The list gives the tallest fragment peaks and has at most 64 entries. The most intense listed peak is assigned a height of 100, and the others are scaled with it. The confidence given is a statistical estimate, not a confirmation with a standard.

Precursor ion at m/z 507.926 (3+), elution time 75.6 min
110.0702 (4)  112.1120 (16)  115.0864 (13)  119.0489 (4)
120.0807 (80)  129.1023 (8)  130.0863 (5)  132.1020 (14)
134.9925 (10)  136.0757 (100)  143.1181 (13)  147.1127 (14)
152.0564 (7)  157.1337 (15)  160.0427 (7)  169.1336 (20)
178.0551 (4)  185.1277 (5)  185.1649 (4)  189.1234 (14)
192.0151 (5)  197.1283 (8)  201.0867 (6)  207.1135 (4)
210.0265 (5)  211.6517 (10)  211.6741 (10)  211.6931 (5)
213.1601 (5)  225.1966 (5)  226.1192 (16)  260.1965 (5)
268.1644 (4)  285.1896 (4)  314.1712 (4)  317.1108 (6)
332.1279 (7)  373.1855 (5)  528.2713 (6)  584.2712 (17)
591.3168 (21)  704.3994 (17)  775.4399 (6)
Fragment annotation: imm. Y at 136.0757 | y5 at 591.3168 | b6 at 584.2712 | y6 at 704.3994 | y1 at 147.1127 | y1-18 at 129.1023 | AEM internal at 332.1279 | b3 at 317.1108 | y7 at 775.4399 | y1-17 at 130.0863 | y2 at 260.1965 | PVA internal at 268.1644 | LAE internal at 314.1712
Candidate: SNDPVAYALAEMLK (0.99)
Mods: none
Formula: C67H108N16O22S
Calculated monoisotopic mass: 1520.7545 Da
Share of listed intensity explained: 40%
Observed mass: 1520.756 Da
Order not fixed by the main ion series: S1-D3, P4-A6, A10-M12

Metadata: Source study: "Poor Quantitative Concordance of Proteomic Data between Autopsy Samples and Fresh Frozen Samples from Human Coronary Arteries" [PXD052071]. This sample is of Homo sapiens origin. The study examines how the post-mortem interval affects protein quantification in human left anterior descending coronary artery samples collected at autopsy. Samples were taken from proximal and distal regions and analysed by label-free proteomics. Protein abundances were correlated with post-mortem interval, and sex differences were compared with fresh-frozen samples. Conditions of this sample: material: left anterior descending coronary artery, distal segment. The sample was digested using trypsin. These are HCD spectra acquired on Q Exactive HF.